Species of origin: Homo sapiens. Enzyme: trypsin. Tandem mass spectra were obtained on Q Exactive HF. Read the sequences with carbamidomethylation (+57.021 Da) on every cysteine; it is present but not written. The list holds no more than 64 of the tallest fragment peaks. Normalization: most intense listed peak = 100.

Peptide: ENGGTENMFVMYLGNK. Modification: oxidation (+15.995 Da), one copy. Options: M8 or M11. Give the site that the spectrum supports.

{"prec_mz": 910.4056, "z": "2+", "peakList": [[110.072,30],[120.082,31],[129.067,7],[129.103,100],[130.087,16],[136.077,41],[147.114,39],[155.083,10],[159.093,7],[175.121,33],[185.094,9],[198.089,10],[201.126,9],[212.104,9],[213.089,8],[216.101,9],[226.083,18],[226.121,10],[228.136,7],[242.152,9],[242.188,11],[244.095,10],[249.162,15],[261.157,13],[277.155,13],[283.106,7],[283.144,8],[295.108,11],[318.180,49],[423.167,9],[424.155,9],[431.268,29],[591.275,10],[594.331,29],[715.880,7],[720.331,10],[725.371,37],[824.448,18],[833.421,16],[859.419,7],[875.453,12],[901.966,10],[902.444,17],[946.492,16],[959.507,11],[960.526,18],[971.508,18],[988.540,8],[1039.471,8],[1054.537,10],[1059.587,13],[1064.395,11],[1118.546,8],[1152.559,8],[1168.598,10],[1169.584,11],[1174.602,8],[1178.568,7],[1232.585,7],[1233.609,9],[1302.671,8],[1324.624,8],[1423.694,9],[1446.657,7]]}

Site assignment: M8 (ENGGTENM(ox)FVMYLGNK). What is seen for y6 at 725.371, y7 at 824.448 and y8 at 971.508 fits M8 and does not fit M11.

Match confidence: 99%
Peaks accounted for: imm. F at 120.082, y1-H2O at 129.103, y1-NH3 at 130.087, imm. Y at 136.077, y1 at 147.114, a2 at 216.101, b2-H2O at 226.083, b2 at 244.095, y2 at 261.157, b3-H2O at 283.106, y3 at 318.180, y4 at 431.268, y5 at 594.331, y6 at 725.371, y7 at 824.448, y8 at 971.508, y9 at 1118.546, y10-CH4SO at 1168.598, y10 at 1232.585